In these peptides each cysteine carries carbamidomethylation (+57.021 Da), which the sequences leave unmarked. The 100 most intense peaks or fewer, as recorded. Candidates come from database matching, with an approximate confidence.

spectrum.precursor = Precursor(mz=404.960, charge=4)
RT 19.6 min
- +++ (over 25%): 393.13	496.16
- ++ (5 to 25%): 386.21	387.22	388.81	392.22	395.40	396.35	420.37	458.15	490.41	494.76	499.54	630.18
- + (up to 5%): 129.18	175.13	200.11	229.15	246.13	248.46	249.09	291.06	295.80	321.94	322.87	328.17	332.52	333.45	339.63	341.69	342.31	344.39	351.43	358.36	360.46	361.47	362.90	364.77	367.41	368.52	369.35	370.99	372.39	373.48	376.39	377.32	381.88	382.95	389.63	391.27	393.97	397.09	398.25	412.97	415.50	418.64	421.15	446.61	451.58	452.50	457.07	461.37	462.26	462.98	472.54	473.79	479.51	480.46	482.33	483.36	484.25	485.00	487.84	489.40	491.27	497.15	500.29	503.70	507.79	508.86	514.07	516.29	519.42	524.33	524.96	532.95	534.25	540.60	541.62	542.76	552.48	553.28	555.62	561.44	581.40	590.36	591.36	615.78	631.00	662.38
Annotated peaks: y5^2 at 322.87 | y6^2 at 351.43 | y11^3 at 458.15 | y12-17^3 or y12-18^3 at 490.41 | b4 or y12^3 at 496.16 | y9^2 at 561.44
Potential peptides:
- MNIHEYQGKEVLR (confidence 99%)
Modifications: none; Formula: C70H113N21O21S; Share of listed intensity explained: 42%; Bonds covered: 4 of 12; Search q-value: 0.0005; Protein match: Succinate--CoA ligase [ADP-forming] subunit beta (sucC, P80886); Residues: 1-13; Organism: Bacillus subtilis; Residues whose order the peaks leave open: M1-N2, I3-H4, E5-Q7, K9-R13

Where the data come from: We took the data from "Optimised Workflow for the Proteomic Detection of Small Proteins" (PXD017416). Sample from Bacillus subtilis subsp. subtilis str. 168. Sample details: strain: 168 trp+; material: cells (intracellular proteins); extract: Arg-C digest; method: LTQ Orbitrap Elite, CID. Fragmentation: CID. The fragment scans are low resolution (about ±0.5 m/z).